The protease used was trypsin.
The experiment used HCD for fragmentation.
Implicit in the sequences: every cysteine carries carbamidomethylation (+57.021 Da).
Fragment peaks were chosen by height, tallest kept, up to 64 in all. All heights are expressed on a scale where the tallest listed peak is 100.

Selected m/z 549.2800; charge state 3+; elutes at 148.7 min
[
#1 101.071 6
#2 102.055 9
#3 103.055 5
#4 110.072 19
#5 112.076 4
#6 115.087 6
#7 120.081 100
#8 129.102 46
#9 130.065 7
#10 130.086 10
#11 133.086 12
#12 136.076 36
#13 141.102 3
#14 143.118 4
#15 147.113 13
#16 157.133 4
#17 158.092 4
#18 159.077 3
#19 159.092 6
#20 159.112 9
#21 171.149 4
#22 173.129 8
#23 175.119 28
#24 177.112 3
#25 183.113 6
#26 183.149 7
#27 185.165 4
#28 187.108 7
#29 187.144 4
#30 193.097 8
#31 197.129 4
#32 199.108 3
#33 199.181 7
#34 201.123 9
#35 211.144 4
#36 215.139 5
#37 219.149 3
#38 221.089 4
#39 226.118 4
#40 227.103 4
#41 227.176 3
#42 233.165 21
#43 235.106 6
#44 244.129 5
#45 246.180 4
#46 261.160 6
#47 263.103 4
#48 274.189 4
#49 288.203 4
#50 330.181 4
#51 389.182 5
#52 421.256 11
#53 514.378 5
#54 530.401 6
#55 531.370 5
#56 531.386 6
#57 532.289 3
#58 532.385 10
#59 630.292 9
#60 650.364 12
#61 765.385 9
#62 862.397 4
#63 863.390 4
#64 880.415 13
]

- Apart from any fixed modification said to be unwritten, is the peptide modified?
  Negative.

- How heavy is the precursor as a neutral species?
  In daltons, 1644.818, from (m/z − 1.00728) × 3.

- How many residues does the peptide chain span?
  A total of 14 residues.

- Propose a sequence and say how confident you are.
  FISVGYVDDTQFVR
Confidence: 99%
Not ruled out: none

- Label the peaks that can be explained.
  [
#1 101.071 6 immonium Q
#2 102.055 9 unassigned
#3 103.055 5 unassigned
#4 110.072 19 unassigned
#5 112.076 4 unassigned
#6 115.087 6 unassigned
#7 120.081 100 immonium F
#8 129.102 46 unassigned
#9 130.065 7 unassigned
#10 130.086 10 unassigned
#11 133.086 12 unassigned
#12 136.076 36 immonium Y
#13 141.102 3 unassigned
#14 143.118 4 unassigned
#15 147.113 13 unassigned
#16 157.133 4 unassigned
#17 158.092 4 y(1)-NH3
#18 159.077 3 unassigned
#19 159.092 6 unassigned
#20 159.112 9 internal-SV-CO
#21 171.149 4 unassigned
#22 173.129 8 internal-IS-CO
#23 175.119 28 y(1)
#24 177.112 3 unassigned
#25 183.113 6 internal-IS-H2O
#26 183.149 7 unassigned
#27 185.165 4 unassigned
#28 187.108 7 internal-SV
#29 187.144 4 unassigned
#30 193.097 8 unassigned
#31 197.129 4 unassigned
#32 199.108 3 unassigned
#33 199.181 7 unassigned
#34 201.123 9 internal-IS
#35 211.144 4 unassigned
#36 215.139 5 unassigned
#37 219.149 3 unassigned
#38 221.089 4 unassigned
#39 226.118 4 internal-SVG-H2O
#40 227.103 4 unassigned
#41 227.176 3 unassigned
#42 233.165 21 a(2)
#43 235.106 6 unassigned
#44 244.129 5 internal-SVG
#45 246.180 4 unassigned
#46 261.160 6 b(2)
#47 263.103 4 unassigned
#48 274.189 4 y(2)
#49 288.203 4 unassigned
#50 330.181 4 b(3)-H2O
#51 389.182 5 unassigned
#52 421.256 11 y(3)
#53 514.378 5 unassigned
#54 530.401 6 unassigned
#55 531.370 5 unassigned
#56 531.386 6 unassigned
#57 532.289 3 y(4)-NH3
#58 532.385 10 unassigned
#59 630.292 9 unassigned
#60 650.364 12 y(5)
#61 765.385 9 y(6)
#62 862.397 4 y(7)-H2O
#63 863.390 4 y(7)-NH3
#64 880.415 13 y(7)
]

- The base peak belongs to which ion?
  The peak at m/z 120.081 is immonium F: the immonium ion of phenylalanine.

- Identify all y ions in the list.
  y1, y2, y3, y5, y6 and y7.